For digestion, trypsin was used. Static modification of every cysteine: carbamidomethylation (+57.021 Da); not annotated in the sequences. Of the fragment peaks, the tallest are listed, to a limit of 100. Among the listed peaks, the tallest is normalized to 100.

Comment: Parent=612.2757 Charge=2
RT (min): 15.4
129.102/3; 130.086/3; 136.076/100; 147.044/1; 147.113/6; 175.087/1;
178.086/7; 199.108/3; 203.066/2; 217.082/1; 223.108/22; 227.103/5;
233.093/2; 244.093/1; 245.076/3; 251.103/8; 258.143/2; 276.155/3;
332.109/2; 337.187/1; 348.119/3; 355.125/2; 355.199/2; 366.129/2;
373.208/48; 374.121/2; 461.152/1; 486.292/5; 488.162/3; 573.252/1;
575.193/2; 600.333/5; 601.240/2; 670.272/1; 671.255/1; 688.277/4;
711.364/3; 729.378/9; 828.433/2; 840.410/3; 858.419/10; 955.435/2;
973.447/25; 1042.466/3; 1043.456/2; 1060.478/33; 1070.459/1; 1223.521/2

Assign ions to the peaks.
147.113 [y1+ +K], 276.155 [y2+ +E], 373.208 [y3+ +P], 486.292 [y4+ +L], 600.333 [y5+ +N], 729.378 [y6+ +E], 858.419 [y7+ +E], 973.447 [y8+ +D], 1060.478 [y9+ +S], 251.103 [b2+ +YS], 366.129 [b3+ +D], 129.102 [y1-H2O+], 130.086 [y1-NH3+], 258.143 [y2-H2O+], 355.199 [y3-H2O+], 711.364 [y6-H2O+], 840.410 [y7-H2O+], 955.435 [y8-H2O+], 1042.466 [y9-H2O+], 1043.456 [y9-NH3+], 233.093 [b2-H2O+], 348.119 [b3-H2O+], 223.108 [a2+], 199.108 [int. PE-CO], 203.066 [int. SD], 217.082 [int. DE-CO], 227.103 [int. PE], 244.093 [int. EN], 245.076 [int. DE], 332.109 [int. SDE], 374.121 [int. DEE], 461.152 [int. SDEE], 488.162 [int. DEEN], 136.076 [imm(Y)]

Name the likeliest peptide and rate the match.
YSDEENLPEK - 99%